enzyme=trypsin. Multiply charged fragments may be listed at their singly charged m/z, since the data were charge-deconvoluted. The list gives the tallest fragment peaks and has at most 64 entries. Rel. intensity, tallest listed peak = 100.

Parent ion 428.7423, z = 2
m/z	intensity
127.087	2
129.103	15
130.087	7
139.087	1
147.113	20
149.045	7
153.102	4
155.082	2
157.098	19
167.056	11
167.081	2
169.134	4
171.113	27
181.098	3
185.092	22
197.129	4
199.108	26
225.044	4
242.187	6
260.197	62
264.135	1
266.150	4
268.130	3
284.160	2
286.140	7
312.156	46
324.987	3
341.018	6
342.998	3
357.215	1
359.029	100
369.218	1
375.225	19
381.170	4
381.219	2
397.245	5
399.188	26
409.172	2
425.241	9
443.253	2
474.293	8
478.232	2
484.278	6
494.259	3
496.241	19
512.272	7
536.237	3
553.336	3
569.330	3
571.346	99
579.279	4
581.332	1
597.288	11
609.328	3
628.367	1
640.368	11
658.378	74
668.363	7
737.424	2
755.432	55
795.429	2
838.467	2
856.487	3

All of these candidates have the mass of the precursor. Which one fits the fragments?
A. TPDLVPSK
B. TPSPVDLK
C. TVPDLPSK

Option B.

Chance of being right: 0.99
Fragment assignments:
129.103: y1-H2O+
130.087: y1-NH3+
147.113: y1+
157.098: internal-PS-CO
167.081: internal-PS-H2O
169.134: internal-PV-CO
171.113: a2+
181.098: b2-H2O+
185.092: internal-PS
197.129: internal-PV
199.108: b2+
242.187: y2-H2O+
260.197: y2+
266.150: internal-SPV-H2O
268.130: b3-H2O+
284.160: internal-SPV
286.140: b3+
312.156: internal-PVD
357.215: y3-H2O+
369.218: y7-H2O++
375.225: y3+
399.188: internal-SPVD
425.241: internal-PVDL
474.293: y4+
496.241: internal-PSPVD
553.336: y5-H2O+
571.346: y5+
579.279: b6-H2O+
597.288: b6+
609.328: internal-PSPVDL
640.368: y6-H2O+
658.378: y6+
737.424: y7-H2O+
755.432: y7+